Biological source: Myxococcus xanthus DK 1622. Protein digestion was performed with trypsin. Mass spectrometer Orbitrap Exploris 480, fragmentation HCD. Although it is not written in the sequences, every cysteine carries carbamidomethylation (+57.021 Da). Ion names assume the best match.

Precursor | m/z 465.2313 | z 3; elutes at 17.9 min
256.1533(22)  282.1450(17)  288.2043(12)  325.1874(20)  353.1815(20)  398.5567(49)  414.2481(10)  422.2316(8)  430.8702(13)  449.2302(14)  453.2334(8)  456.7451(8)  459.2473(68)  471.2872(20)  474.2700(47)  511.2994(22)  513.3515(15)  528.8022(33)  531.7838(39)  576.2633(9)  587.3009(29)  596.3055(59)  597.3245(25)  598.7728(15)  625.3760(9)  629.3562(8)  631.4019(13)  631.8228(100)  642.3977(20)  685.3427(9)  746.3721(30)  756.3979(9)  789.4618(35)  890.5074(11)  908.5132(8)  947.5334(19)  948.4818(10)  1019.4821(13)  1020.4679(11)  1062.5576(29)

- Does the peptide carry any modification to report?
  The answer is no.

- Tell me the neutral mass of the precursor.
  The calculation (m/z − 1.00728) × 3 returns 1392.672 Da.

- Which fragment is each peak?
  474.27 y8 2+; 513.35 y4; 531.78 y9 2+; 587.30 y10-H2O 2+; 596.31 y10 2+; 631.82 y11 2+; 642.40 y5; 789.46 y6; 890.51 y7; 947.53 y8; 1062.56 y9

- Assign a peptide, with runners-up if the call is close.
  MAEDGTFERLPK [0.99]

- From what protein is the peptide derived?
  Small ribosomal subunit protein uS2 (rpsB, Q1D1H9), residues 123 to 134.

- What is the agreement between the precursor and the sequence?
  +0.9 ppm, based on a calculated m/z of 465.2309.

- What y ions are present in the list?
  y4, y5, y6, y7, y8, y9, y10 and y11.

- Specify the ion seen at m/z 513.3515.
  m/z 513.3515 is y4: the last 4 residues (RLPK), charge 1+.